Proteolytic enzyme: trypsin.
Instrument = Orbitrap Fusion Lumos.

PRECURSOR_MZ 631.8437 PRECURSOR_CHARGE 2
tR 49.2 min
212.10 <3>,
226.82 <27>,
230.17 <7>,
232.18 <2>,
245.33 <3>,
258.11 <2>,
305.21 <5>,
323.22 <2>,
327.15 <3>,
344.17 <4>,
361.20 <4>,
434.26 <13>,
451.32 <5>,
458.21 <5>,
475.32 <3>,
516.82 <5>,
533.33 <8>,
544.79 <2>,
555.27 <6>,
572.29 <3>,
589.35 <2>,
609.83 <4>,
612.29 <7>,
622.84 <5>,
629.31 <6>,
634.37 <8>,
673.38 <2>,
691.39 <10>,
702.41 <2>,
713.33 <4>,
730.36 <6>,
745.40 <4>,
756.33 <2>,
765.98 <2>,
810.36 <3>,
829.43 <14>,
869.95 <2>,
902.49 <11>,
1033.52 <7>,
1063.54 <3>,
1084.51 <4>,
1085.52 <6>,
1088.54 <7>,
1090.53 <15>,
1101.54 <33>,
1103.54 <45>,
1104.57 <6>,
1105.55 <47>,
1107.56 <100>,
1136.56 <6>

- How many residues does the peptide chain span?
  8 residues long.

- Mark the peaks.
  361.20: y2 +WR | 572.29: y4 +PN | 629.31: y5 +G | 730.36: y6 +T | 829.43: y7 +V | 434.26: b1 +[TMTpro]-E | 533.33: b2 +V | 634.37: b3 +T | 691.39: b4 +G | 902.49: b6 +PN | 344.17: y2-NH3 | 458.21: y3-NH3 | 555.27: y4-NH3 | 612.29: y5-NH3 | 713.33: y6-NH3 | 673.38: b4-H2O | 622.84: prec-H2O(2+) | 305.21: cleaved tag

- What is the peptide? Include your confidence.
  [TMTpro]-EVTGPNWR 99%

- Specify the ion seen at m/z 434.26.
  That's b1 at m/z 434.26, in other words the first residue (E), charge 1+.

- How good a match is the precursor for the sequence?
  By calculation the m/z is 631.8443, which means an error of -0.9 ppm.

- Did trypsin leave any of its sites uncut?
  No missed cleavages.

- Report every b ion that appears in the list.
  b1, b2, b3, b4 and b6.